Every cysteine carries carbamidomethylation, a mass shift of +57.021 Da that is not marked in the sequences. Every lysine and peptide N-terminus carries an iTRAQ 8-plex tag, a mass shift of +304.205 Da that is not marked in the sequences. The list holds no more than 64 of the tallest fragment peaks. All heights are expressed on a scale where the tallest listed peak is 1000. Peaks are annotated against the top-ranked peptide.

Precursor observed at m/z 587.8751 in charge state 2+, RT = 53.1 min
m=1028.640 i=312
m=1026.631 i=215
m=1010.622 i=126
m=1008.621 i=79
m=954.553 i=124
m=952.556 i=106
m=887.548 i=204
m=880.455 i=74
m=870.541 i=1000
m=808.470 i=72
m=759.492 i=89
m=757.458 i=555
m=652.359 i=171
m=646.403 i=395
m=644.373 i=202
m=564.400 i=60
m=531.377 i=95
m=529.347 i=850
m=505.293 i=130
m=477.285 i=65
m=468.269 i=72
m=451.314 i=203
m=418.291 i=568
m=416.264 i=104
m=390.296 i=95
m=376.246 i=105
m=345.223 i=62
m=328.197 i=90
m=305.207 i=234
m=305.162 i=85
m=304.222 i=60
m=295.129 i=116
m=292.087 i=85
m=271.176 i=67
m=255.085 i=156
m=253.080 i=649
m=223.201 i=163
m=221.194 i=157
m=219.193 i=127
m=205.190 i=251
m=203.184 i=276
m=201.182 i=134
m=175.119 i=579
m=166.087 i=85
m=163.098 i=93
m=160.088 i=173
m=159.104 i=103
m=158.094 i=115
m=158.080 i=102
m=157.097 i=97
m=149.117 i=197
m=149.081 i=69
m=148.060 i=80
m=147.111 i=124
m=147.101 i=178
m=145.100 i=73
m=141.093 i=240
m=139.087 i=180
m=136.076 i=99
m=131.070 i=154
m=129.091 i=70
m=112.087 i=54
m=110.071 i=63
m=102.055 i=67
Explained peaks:
112.087  Imm-R-NH3
158.094  y(1)-NH3
175.119  y(1)
271.176  y(2)-NH3
328.197  y(3)-NH3
345.223  y(3)
390.296  a(1)
416.264  y(4)
418.291  b(1)
529.347  y(5)
531.377  b(2)
644.373  y(6)
646.403  b(3)
757.458  y(7)
759.492  b(4)
887.548  b(6)
Peptide: ILDLAGIR
Match probability: 99%
Mods: only the fixed ones; Elemental formula: C46[13C]7H95N14[15N]O14; Theoretical neutral mass: 1173.7388 Da; Cleavages seen: 7 of 7; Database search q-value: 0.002; Protein's organism: Penaeus vannamei

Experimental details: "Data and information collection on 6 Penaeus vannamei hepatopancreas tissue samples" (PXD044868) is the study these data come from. The sample derives from Penaeus vannamei. Conditions of this sample: material: hepatopancreas; treatment: white spot syndrome virus infection; time: 12 h post infection. enzyme=trypsin. Analysis was carried out on Q Exactive HF.